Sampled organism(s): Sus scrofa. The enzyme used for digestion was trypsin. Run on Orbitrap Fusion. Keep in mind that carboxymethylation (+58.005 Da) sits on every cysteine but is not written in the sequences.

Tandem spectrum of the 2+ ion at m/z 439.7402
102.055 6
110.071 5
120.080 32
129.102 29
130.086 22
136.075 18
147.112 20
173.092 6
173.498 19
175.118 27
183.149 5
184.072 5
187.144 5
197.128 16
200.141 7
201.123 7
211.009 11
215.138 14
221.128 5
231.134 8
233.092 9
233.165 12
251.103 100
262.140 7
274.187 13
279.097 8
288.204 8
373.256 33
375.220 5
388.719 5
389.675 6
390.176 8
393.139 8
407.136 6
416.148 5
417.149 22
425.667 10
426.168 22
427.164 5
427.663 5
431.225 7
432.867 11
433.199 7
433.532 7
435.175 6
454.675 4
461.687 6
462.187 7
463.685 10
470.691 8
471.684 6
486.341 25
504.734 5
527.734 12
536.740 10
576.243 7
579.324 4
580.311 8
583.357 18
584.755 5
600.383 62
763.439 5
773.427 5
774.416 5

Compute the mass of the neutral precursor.
(m/z − 1.00728) × 2 = 877.466 Da.

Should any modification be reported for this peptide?
No modifications to list.

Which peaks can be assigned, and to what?
136.075 imm Y, 175.118 y_1, 251.103 a_2, 274.187 y_2, 279.097 b_2, 373.256 y_3, 393.139 b_3, 431.225 p-NH3 2+, 486.341 y_4, 583.357 y_5-NH3, 600.383 y_5, 763.439 y_6

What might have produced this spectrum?
#1 DYNLVVR [firm]

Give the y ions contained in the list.
y1, y2, y3, y4, y5 and y6.

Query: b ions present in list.
b2 and b3.

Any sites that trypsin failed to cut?
Zero.

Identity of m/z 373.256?
You are looking at y_3 at m/z 373.256, which corresponds to the last 3 residues (VVR), charge 1+.